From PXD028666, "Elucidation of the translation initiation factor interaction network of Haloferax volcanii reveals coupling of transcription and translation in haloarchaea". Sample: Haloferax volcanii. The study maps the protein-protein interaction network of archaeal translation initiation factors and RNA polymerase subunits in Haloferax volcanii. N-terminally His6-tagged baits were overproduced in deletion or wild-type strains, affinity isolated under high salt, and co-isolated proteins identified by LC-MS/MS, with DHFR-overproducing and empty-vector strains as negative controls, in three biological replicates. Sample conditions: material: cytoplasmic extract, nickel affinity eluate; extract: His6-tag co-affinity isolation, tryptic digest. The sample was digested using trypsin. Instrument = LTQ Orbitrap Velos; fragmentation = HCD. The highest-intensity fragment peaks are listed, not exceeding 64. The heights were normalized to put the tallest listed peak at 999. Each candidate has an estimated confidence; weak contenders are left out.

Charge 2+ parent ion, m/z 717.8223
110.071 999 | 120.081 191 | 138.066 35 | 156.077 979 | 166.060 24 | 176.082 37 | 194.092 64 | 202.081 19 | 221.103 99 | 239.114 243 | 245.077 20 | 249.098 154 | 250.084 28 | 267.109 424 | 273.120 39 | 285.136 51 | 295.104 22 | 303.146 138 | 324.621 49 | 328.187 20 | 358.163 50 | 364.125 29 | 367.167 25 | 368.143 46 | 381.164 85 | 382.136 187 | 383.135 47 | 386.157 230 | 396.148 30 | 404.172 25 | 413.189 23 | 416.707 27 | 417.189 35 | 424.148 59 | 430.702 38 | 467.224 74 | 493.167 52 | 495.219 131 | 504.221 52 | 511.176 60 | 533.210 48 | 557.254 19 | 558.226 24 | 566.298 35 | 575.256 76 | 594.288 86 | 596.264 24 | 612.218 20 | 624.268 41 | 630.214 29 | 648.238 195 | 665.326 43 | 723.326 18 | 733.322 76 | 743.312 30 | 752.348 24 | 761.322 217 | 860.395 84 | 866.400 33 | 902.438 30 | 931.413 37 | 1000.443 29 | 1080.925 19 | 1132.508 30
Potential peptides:
1. HEHEDIVASNFH, very strong
PTMs: none
Formula: C62H87N19O21
Calculated monoisotopic mass: 1433.6324 Da
Precursor mass error: -1.6 ppm
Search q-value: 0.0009
Measured neutral mass: 1433.630 Da
Ions assigned: {"110.071": "imm H", "156.077": "y1", "267.109": "b2", "239.114": "a2", "386.157": "b3-H2O", "761.322": "b6", "648.238": "b5", "120.081": "imm F", "382.136": "HED internal", "249.098": "b2-H2O", "303.146": "y2", "495.219": "HEDI internal", "381.164": "b6^2+", "860.395": "b7", "575.256": "y5", "511.176": "EHED internal", "504.221": "y4", "285.136": "y2-H2O", "358.163": "EDI internal", "533.210": "b4", "273.120": "ASN internal", "430.702": "b7^2+", "138.066": "y1-H2O", "417.189": "y3", "1132.508": "b10", "902.438": "y8", "743.312": "b6-H2O", "364.125": "HED-H2O internal", "1000.443": "b9-H2O", "404.172": "b3", "558.226": "y5-NH3", "245.077": "ED internal", "328.187": "DIV internal", "557.254": "y5-H2O", "202.081": "SN internal"}